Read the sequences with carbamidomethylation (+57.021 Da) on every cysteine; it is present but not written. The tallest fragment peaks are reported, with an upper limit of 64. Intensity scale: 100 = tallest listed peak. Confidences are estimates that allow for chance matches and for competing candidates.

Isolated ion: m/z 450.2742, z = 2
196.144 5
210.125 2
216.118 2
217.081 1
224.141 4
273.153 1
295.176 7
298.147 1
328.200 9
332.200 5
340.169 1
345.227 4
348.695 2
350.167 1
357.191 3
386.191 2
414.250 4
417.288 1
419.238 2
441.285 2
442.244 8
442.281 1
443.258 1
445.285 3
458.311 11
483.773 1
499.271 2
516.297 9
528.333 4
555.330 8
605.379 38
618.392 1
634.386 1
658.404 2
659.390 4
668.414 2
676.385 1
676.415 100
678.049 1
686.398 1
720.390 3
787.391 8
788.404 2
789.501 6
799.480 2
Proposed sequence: RTPSILGR - 0.45
Measured neutral mass: 898.534 Da
Peak labels:
458.311,y4
328.200,y3-NH3
442.244,b4
555.330,b5
414.250,a4
345.227,y3
441.285,y4-NH3
668.414,b6

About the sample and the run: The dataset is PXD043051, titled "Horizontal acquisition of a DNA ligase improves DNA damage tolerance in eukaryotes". Origin (species): Adineta vaga. The sample: material: whole animal soluble protein extract. The proteins were cleaved with trypsin. Spectrometer: timsTOF Pro.